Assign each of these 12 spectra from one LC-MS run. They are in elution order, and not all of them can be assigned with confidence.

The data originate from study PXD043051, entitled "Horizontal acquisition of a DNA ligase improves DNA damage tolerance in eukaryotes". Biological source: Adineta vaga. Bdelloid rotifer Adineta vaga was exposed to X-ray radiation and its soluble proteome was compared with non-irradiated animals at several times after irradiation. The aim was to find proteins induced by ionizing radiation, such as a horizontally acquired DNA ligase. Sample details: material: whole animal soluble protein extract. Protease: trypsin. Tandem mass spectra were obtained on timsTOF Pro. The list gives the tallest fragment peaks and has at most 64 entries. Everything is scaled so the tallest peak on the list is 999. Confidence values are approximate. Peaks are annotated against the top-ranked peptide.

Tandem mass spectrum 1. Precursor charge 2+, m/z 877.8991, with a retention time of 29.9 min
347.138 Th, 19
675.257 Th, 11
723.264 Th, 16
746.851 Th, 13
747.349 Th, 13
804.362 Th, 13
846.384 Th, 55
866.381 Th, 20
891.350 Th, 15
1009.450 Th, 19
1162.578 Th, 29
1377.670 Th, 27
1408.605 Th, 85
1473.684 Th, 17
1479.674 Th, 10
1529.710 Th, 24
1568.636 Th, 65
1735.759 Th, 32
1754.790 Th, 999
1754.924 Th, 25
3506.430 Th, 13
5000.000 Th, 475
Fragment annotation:
ion	m/z
y(13)²⁺	746.851
y(13)²⁺ iso1	747.349
y(14)²⁺	804.362
y(10)	1162.578
y(12)	1377.670
prec	1754.790
Proposed sequence: FDDTNPAKENAEFEK
Estimated confidence: 90%

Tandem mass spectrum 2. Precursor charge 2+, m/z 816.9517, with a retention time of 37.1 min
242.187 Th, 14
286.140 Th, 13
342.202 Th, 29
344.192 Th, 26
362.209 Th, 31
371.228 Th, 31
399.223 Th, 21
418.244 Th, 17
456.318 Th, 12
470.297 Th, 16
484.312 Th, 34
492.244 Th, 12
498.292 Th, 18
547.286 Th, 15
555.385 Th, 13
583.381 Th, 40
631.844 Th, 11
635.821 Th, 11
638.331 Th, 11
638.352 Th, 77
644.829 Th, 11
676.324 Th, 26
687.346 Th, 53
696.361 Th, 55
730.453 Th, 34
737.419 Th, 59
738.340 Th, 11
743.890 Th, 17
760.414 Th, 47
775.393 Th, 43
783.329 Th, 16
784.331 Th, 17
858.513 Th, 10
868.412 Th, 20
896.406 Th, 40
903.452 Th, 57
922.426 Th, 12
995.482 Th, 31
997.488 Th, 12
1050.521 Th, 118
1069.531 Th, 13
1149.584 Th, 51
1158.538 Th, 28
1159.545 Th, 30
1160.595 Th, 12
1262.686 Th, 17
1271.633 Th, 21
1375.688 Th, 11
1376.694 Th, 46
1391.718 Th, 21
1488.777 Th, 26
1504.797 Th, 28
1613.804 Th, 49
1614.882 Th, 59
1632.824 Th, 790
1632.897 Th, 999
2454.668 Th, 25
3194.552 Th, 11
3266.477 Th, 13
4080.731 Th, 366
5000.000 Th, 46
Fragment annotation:
ion	m/z
b(2)	242.187
b(3)	371.228
y(3)	418.244
a(4)	456.318
b(4)	484.312
y(4)	547.286
a(5)	555.385
b(5)	583.381
y(10)²⁺	631.844
y(5)	676.324
y(11)-H2O²⁺	687.346
y(11)²⁺	696.361
b(6)	730.453
b(12)²⁺	743.890
y(12)²⁺	760.414
y(6)	775.393
b(7)	858.513
y(7)	903.452
y(8)	1050.521
y(9)	1149.584
y(10)	1262.686
y(11)	1391.718
prec	1632.897
Proposed sequence: LKELVFQVEEDRK
Estimated confidence: 99%

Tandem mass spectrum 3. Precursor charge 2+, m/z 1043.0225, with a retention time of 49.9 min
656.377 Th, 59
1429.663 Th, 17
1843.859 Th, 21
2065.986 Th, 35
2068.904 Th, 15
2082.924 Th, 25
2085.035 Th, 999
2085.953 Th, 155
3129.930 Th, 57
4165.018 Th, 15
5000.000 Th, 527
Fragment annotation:
ion	m/z
b(5)	656.377
y(13)	1429.663
y(16)	1843.859
prec	2085.035
Proposed sequence: KIWLDPNEANEISNANTR
Estimated confidence: 60%

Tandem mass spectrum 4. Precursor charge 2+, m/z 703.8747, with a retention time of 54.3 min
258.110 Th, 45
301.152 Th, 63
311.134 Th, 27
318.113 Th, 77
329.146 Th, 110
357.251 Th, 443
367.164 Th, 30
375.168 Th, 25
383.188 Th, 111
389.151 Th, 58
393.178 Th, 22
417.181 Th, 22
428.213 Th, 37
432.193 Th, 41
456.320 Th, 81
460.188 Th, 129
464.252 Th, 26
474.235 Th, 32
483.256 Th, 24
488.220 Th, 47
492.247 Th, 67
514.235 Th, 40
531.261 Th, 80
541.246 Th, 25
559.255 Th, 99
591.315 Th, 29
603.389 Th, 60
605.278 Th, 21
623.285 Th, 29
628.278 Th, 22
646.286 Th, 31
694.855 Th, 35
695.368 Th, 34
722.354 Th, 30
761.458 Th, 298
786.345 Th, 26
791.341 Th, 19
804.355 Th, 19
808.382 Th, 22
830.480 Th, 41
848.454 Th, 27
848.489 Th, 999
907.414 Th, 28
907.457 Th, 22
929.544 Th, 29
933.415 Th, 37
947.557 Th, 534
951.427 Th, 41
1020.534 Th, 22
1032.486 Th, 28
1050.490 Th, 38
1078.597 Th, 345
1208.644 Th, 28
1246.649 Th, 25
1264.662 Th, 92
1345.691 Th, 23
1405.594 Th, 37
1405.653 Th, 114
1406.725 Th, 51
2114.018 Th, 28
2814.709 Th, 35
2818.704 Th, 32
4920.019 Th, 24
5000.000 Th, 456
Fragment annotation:
ion	m/z
int. AGE	258.110
a(4)	301.152
b(4)-H2O	311.134
b(4)	329.146
y(3)	357.251
int. M(ox)VAG	375.168
y(4)	456.320
y(5)	603.389
b(7)-H2O	628.278
b(7)	646.286
prec-NH3²⁺	695.368
y(7)	761.458
b(9)-H2O	786.345
b(9)	804.355
b(10)-H2O	933.415
b(10)	951.427
b(11)-H2O	1032.486
b(11)	1050.490
y(10)	1078.597
y(12)-H2O	1246.649
y(12)	1264.662
Proposed sequence: AAGEM(ox)VAGTFVPIK
Estimated confidence: 90%

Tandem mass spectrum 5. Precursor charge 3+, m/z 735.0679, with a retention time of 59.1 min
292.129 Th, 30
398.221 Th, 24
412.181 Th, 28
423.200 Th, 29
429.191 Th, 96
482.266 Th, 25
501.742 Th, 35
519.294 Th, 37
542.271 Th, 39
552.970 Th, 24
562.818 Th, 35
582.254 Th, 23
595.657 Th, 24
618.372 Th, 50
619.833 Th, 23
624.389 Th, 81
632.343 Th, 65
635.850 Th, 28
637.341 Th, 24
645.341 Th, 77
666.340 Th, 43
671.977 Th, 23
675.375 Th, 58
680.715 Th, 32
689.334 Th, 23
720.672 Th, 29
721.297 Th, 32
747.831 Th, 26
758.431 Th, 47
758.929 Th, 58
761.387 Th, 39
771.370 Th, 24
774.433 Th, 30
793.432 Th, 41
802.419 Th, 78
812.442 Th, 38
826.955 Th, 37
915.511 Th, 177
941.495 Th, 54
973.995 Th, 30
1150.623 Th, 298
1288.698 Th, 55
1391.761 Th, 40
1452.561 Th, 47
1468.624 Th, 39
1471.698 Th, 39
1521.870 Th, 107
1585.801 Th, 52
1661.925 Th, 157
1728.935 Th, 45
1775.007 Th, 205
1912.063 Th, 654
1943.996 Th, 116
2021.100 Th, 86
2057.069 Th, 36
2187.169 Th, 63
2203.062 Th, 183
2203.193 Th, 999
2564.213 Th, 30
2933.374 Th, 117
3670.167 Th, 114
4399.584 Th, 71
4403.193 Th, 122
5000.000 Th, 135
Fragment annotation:
ion	m/z
b(2)	292.129
int. HLF	398.221
int. EGHV	423.200
b(3)	429.191
y(4)	519.294
b(4)	542.271
y(5)	618.372
y(11)-H2O²⁺	635.850
y(17)³⁺	680.715
b(5)	689.334
a(6)	774.433
b(13)²⁺	793.432
b(6)	802.419
y(7)	812.442
b(7)	915.511
y(8)	941.495
y(11)	1288.698
b(11)	1391.761
b(13)	1585.801
y(14)	1661.925
y(15)	1775.007
y(16)	1912.063
b(16)	1943.996
b(17)	2057.069
prec	2203.193
Proposed sequence: YQHLFLIHPIEGHVQMLK
Estimated confidence: 99%

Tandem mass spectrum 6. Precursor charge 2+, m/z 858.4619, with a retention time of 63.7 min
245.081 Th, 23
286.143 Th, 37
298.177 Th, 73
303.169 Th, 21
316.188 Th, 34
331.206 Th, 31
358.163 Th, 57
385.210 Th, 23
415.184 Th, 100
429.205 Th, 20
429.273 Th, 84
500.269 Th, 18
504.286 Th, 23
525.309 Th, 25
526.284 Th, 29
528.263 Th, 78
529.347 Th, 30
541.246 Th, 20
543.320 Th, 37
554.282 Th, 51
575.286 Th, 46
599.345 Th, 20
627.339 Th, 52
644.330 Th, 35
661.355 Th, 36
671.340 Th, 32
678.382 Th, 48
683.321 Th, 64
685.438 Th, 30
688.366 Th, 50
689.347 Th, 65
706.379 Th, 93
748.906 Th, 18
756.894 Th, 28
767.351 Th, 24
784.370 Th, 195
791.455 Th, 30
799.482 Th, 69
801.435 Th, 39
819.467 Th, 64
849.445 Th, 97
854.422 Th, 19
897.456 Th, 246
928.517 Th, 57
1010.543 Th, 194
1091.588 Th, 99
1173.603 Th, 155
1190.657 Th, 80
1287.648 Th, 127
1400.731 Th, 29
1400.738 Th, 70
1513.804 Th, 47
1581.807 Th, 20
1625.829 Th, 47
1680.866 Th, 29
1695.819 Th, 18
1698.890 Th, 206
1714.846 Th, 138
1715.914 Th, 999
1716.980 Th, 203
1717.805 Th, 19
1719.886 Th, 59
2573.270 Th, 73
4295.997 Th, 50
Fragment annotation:
ion	m/z
b(3)-H2O	298.177
b(3)	316.188
b(4)	429.273
int. LLNY	504.286
b(5)-H2O	525.309
b(5)-NH3	526.284
b(5)	543.320
y(4)	554.282
y(10)²⁺	644.330
a(6)	678.382
y(5)	683.321
b(6)-H2O	688.366
b(6)-NH3	689.347
b(6)	706.379
y(12)-NH3²⁺	748.906
y(6)-NH3	767.351
y(6)	784.370
b(7)	819.467
prec-H2O²⁺	849.445
y(7)	897.456
y(8)	1010.543
y(9)	1173.603
y(10)	1287.648
y(11)	1400.731
y(12)	1513.804
prec	1715.914
Proposed sequence: TTLLNYILTENHQR
Estimated confidence: 99%

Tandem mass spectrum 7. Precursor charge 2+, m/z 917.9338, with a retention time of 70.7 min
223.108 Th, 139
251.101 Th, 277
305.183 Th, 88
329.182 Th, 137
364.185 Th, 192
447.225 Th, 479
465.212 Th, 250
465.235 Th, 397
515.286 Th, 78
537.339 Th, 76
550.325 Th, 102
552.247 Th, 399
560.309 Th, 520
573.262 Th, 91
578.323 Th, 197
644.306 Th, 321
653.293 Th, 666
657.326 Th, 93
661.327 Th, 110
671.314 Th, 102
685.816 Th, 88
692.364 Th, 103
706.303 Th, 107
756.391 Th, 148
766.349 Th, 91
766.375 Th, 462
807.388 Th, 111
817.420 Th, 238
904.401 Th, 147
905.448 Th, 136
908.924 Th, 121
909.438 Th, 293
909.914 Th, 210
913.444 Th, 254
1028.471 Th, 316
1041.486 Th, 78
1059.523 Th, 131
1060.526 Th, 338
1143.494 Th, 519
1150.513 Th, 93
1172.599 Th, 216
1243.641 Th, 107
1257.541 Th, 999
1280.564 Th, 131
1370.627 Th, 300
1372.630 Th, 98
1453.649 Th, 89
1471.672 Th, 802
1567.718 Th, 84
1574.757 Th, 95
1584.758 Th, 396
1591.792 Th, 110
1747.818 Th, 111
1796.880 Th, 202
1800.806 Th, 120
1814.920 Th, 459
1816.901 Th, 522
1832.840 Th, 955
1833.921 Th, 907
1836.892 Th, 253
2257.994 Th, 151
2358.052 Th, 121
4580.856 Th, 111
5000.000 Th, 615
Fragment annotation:
ion	m/z
a(2)	223.108
b(2)	251.101
y(3)	305.183
b(3)	364.185
b(4)-H2O	447.225
y(4)	465.212
b(4)	465.235
a(5)	550.325
y(5)	552.247
b(5)-H2O	560.309
b(5)	578.323
y(6)	653.293
y(12)²⁺	685.816
b(6)	692.364
y(7)	766.375
b(7)	807.388
b(8)-H2O	904.401
prec-H2O²⁺	908.924
y(8)	913.444
y(9)	1028.471
y(10)	1143.494
y(11)	1257.541
y(13)	1471.672
y(14)-NH3	1567.718
y(14)	1584.758
y(15)	1747.818
Proposed sequence: SYITLNDDFLTSC(cam)TGK
Estimated confidence: 99%
Looks chimeric with: QLSFNALNQWNEQIK (2+), giving b(3) 329.182, b(6) 661.327, y(6) 817.420, y(8) 1059.523, y(9) 1172.599, y(10) 1243.641, y(13) 1591.792

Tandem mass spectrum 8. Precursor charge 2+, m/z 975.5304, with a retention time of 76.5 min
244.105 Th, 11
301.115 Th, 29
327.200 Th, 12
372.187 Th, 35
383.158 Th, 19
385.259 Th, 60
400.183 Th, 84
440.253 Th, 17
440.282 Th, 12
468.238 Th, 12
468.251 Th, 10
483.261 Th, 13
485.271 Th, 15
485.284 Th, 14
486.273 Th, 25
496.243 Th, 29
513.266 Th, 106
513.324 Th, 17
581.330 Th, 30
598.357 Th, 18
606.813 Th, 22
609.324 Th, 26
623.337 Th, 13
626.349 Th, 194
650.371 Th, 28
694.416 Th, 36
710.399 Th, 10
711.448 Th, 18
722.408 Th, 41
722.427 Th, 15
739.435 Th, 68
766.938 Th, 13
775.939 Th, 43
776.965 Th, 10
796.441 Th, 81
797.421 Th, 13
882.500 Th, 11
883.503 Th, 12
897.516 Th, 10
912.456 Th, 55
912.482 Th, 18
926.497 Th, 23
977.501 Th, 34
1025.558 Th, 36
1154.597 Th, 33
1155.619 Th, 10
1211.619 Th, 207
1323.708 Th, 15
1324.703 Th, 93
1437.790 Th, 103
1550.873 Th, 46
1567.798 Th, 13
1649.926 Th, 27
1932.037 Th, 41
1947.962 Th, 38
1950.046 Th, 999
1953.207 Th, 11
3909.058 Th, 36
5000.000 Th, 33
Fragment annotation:
ion	m/z
b(3)	301.115
a(4)	372.187
b(4)-NH3	383.158
y(3)	385.259
b(4)	400.183
a(5)	485.271
b(5)-NH3	496.243
b(5)	513.266
a(6)	598.357
b(6)-NH3	609.324
b(6)	626.349
y(5)	650.371
y(12)-H2O²⁺	710.399
b(7)-NH3	722.408
b(7)	739.435
y(13)-H2O²⁺	766.938
y(13)²⁺	775.939
y(15)²⁺	882.500
y(7)	912.456
y(8)	1025.558
y(9)	1154.597
y(10)	1211.619
y(11)	1324.703
y(12)	1437.790
y(13)	1550.873
y(14)	1649.926
prec	1950.046
Proposed sequence: GENVLLIGELDFHQPIR
Estimated confidence: 99%

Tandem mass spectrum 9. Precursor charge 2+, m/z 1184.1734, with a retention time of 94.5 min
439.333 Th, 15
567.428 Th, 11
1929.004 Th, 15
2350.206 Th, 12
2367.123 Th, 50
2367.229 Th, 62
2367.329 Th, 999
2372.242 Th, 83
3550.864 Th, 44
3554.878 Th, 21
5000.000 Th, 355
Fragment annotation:
ion	m/z
b(4)	439.333
b(5)	567.428
y(16)	1929.004
prec	2367.329
Proposed sequence: ILLVKPTLQNWESVLDEITR
Estimated confidence: 60%

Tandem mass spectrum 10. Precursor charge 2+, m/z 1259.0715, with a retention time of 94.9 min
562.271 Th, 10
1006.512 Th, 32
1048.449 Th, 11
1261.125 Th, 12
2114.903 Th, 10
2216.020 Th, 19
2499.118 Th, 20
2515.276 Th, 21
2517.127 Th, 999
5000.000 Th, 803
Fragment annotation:
ion	m/z
y(4)	562.271
y(8)	1006.512
b(8)	1048.449
y(18)	2216.020
prec	2517.127
Proposed sequence: WDAWNLFDGQYDPISFYSHR
Estimated confidence: 60%

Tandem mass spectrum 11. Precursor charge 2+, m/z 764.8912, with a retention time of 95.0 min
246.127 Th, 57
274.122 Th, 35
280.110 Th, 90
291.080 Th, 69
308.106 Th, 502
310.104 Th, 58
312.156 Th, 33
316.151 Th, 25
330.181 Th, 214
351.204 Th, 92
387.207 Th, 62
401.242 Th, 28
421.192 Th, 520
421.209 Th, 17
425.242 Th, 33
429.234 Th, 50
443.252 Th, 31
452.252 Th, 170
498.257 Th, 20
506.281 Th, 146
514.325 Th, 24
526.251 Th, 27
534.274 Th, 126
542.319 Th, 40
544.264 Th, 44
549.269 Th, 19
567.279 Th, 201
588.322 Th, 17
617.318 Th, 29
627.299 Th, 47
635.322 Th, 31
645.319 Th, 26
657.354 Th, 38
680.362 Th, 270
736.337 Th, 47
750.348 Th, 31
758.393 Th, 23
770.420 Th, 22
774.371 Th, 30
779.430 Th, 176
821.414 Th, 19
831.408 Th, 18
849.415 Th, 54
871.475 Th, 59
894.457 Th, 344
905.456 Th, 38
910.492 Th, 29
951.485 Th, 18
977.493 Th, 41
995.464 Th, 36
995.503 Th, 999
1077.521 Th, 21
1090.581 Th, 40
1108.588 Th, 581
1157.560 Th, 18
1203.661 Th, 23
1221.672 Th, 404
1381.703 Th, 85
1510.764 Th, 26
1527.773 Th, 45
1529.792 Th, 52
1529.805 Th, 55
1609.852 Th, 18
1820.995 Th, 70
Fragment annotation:
ion	m/z
int. C(cam)L-CO	246.127
int. C(cam)L	274.122
a(2)	280.110
b(2)	308.106
int. TDV	316.151
y(3)	351.204
int. C(cam)LI	387.207
b(3)	421.192
int. ITDV	429.234
int. LITD	443.252
y(4)	452.252
y(9)²⁺	498.257
a(4)	506.281
b(4)	534.274
y(5)-H2O	549.269
y(5)	567.279
b(5)-H2O	617.318
b(5)	635.322
y(6)	680.362
b(6)	750.348
y(7)	779.430
b(7)-H2O	831.408
b(7)	849.415
y(8)	894.457
y(9)-H2O	977.493
y(9)	995.503
b(9)	1077.521
y(10)-H2O	1090.581
y(10)	1108.588
y(11)-H2O	1203.661
y(11)	1221.672
y(12)	1381.703
Proposed sequence: FC(cam)LITDVLDTFGK
Estimated confidence: 50%
Lower-ranked matches: FC(cam)LITDVIDTFGK (confidence 50%)

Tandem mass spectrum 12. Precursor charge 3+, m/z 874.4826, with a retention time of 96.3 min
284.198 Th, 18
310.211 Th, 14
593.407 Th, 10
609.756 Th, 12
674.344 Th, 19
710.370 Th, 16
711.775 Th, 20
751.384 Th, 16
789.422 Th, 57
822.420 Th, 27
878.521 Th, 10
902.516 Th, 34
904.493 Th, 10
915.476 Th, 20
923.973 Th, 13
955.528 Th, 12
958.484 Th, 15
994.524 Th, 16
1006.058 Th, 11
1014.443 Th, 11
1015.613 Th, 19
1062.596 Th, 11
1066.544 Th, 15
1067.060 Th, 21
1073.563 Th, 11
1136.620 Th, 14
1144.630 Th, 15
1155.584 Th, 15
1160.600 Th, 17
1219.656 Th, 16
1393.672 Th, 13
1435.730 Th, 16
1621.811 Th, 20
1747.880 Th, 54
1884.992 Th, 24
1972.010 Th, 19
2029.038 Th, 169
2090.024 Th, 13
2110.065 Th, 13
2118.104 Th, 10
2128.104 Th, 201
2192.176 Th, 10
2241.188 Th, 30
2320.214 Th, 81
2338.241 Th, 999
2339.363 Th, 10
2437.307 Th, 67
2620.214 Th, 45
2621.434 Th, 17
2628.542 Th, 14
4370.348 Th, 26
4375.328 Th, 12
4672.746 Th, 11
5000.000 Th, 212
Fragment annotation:
ion	m/z
b(3)	284.198
int. LVP	310.211
b(6)	593.407
y(7)	789.422
y(8)	902.516
y(16)	1884.992
y(17)	1972.010
y(18)	2029.038
y(19)-H2O	2110.065
y(19)	2128.104
y(20)	2241.188
y(21)-H2O	2320.214
y(21)	2338.241
y(22)	2437.307
prec	2621.434
Proposed sequence: ALVPIVGSNEQQLEQIITHSLFGK
Estimated confidence: 90%